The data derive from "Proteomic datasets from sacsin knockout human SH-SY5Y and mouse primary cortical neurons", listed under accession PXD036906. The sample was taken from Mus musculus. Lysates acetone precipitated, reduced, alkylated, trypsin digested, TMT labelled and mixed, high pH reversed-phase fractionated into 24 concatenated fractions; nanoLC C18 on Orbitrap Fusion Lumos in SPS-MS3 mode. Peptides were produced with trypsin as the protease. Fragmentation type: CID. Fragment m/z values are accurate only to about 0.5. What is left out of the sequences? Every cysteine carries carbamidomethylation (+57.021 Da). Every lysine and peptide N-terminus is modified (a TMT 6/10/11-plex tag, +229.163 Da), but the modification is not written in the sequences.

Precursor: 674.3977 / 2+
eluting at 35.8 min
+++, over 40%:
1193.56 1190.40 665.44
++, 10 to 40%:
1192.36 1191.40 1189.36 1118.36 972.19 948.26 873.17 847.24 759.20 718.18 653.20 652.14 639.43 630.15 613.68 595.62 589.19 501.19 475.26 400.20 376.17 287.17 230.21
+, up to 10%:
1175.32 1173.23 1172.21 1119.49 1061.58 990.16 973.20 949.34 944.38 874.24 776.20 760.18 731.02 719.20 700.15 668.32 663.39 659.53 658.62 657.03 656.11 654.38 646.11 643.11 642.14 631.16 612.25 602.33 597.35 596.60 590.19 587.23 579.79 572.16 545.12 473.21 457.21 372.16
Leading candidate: GLTEENVK 99%
Modifications: only the fixed ones; Calculated mass: 1346.7811 Da; Matched intensity: 55%; Bond coverage: 7 of 7; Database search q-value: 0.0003; Measured neutral mass: 1346.781 Da; Residues whose order the peaks leave open: none
Assignments:
- 287.17: b1
- 372.16: a2
- 376.17: y1
- 400.20: b2
- 457.21: y2-H2O
- 473.21: a3
- 475.26: y2
- 501.19: b3
- 572.16: y3-NH3
- 589.19: y3
- 590.19: y3 isotope
- 612.25: b4-H2O
- 630.15: b4
- 631.16: b4 isotope
- 665.44: precursor-H2O++
- 700.15: y4-H2O
- 718.18: y4
- 719.20: y4 isotope
- 759.20: b5
- 760.18: b5 isotope
- 847.24: y5
- 873.17: b6
- 874.24: b6 isotope
- 944.38: a7
- 948.26: y6
- 949.34: y6 isotope
- 972.19: b7
- 973.20: b7 isotope
- 1061.58: y7